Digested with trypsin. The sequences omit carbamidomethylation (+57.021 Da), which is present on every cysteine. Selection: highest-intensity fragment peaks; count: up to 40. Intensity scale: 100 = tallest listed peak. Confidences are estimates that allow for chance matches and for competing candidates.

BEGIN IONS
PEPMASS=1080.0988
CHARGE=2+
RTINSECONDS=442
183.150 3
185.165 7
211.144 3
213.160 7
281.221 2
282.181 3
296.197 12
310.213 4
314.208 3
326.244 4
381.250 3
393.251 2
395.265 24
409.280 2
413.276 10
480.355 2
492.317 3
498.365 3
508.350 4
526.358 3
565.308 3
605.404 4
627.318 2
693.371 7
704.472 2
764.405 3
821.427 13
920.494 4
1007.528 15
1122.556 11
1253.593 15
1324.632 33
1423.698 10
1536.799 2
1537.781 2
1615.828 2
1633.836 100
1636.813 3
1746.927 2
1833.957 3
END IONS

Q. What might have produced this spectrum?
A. LVLSLPLVAMDSVGAGAGSFVR [99%]

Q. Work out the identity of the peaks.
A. 565.308 -> y5+; 693.371 -> y7+; 764.405 -> y8+; 821.427 -> y9+; 920.494 -> y10+; 1007.528 -> y11+; 1122.556 -> y12+; 1253.593 -> y13+; 1324.632 -> y14+; 1423.698 -> y15+; 1633.836 -> y17+; 1746.927 -> y18+; 1833.957 -> y19+; 213.160 -> b2+; 326.244 -> b3+; 413.276 -> b4+; 526.358 -> b5+; 1615.828 -> y17-H2O+; 395.265 -> b4-H2O+; 508.350 -> b5-H2O+; 605.404 -> b6-H2O+; 185.165 -> a2+; 498.365 -> a5+; 183.150 -> internal LP-CO; 211.144 -> internal LP; 296.197 -> internal LSL-H2O; 310.213 -> internal PLV; 314.208 -> internal LSL; 381.250 -> internal PLVA; 627.318 -> internal PLVAMD

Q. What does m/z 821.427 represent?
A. At m/z 821.427: y9+, corresponding to the last 9 residues (GAGAGSFVR), charge 1+.

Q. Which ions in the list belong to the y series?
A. y5, y7, y8, y9, y10, y11, y12, y13, y14, y15, y17, y18 and y19.